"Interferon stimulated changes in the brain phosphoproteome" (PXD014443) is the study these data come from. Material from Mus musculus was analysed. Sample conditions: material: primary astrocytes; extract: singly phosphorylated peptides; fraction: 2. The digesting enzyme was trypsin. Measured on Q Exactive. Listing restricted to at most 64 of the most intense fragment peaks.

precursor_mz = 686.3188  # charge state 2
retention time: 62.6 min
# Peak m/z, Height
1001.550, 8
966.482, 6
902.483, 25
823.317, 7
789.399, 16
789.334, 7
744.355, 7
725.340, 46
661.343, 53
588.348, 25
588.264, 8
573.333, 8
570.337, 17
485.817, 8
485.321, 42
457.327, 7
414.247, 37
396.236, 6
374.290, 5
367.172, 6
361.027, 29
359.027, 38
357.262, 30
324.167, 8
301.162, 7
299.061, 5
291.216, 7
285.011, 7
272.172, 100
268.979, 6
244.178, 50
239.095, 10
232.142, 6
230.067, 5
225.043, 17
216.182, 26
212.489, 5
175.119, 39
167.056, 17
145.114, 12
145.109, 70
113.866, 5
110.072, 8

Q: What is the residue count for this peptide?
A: Its length is 10 residues.

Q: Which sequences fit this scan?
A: (itraq4)-VIQPM(ox)GM(ox)S(ph)PR
P(correct): 99%

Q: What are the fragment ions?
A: 272.17 y2; 145.11 tag ion; 244.18 b1; 485.32 b3; 175.12 y1; 357.26 b2; 216.18 a1; 789.33 y7-98; 823.32 y7-64; 457.33 a3

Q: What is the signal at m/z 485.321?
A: The peak at m/z 485.321 is assigned to b3, which represents the first 3 residues (VIQ), charge 1+.

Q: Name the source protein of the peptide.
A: Chaperone Ric-8A (Ric8a, Q3TIR3), residues 494 to 503.